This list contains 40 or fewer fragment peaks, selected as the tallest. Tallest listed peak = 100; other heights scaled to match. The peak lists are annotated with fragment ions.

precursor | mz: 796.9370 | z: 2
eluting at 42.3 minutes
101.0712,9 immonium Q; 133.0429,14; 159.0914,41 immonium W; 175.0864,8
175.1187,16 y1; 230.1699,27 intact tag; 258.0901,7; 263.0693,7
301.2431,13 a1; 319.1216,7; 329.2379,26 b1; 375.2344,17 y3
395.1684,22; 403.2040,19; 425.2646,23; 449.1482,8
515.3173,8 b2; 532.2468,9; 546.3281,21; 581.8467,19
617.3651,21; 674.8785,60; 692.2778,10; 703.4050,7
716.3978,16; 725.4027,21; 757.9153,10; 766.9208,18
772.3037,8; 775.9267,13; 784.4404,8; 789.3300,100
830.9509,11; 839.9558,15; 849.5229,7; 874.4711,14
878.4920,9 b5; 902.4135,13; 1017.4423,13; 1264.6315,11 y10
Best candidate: (+229.16)-VWYVTPQDISR (confident, 99%)
Formula: C71[13C]4H114N17[15N]O20; Precursor error: +2.1 ppm; Explained intensity: 25%; Bonds covered: 5 of 10; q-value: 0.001; Observed mass: 1591.859 Da

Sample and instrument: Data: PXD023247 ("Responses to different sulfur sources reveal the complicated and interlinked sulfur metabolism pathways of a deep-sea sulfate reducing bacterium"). The sample was taken from Oceanidesulfovibrio marinus. Sample details: run type: fraction series; strain: CS1; material: cells. Digest: trypsin. Precursors were fragmented using HCD; instrument: Q Exactive Plus.